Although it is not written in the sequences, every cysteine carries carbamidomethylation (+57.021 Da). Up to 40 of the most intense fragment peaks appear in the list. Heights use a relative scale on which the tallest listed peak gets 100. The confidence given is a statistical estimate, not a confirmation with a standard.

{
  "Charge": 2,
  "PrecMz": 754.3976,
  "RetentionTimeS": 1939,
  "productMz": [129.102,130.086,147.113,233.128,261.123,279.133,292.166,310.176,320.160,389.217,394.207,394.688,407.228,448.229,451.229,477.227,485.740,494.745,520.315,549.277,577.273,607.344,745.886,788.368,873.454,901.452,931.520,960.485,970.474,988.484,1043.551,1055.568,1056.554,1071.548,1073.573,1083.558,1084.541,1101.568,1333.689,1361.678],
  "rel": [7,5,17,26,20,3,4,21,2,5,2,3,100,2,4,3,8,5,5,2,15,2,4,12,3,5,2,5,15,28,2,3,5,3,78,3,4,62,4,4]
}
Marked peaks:
- 147.113: y1
- 310.176: y2
- 407.228: y3
- 520.315: y4
- 607.344: y5
- 931.520: y8
- 448.229: b3
- 577.273: b4
- 788.368: b6
- 394.688: b6^2+
- 901.452: b7
- 451.229: b7^2+
- 988.484: b8
- 494.745: b8^2+
- 1101.568: b9
- 1361.678: b11
- 129.102: y1-H2O
- 130.086: y1-NH3
- 292.166: y2-H2O
- 389.217: y3-H2O
- 1333.689: y11-H2O
- 970.474: b8-H2O
- 485.740: b8-H2O^2+
- 1083.558: b9-H2O
- 1084.541: b9-NH3
- 549.277: a4
- 873.454: a7
- 960.485: a8
- 1073.573: a9
- 745.886: parent-NH3^2+
- 233.128: int PY-CO
- 261.123: int PY
First choice: RYQEPNLSIPYK, near certain
Mods: none
Molecular formula: C69H106N18O20
Calculated mass: 1506.7831 Da
Matched intensity: 95%
Backbone bonds with an ion: 8 of 11
Stretches of unproven order: R1-Q3, P5-N6

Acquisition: Sample details: run type: standard. Fragmentation was done with HCD. Source: synthetic peptides.